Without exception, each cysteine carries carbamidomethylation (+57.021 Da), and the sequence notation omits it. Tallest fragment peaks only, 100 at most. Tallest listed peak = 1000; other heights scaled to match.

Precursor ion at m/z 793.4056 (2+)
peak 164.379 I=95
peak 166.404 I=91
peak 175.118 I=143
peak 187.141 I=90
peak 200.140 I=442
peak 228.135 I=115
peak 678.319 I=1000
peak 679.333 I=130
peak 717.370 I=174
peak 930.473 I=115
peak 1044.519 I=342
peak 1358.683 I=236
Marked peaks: y1 +R at 175.118, y6 at 717.370, y8 +NV at 930.473, y9 +N at 1044.519, y12 +SNI at 1358.683, b2 +NI at 228.135, a2 at 200.140
Best hit: NISNINNVNSINNR, strong, 90%
Modifications: none; Molecular formula: C63H108N24O24; Calculated monoisotopic mass: 1584.7968 Da; Precursor mass error: -0.1 ppm; Share of listed intensity explained: 53%; Neutral mass: 1584.797 Da; Order taken from the database: N1-I2, S3-I5, N7-V8, N9-N13

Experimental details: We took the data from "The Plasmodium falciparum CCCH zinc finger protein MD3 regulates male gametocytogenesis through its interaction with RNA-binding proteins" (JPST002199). Sample details: organism: Plasmodium falciparum. For digestion, trypsin was used. Ion dissociation was performed by HCD.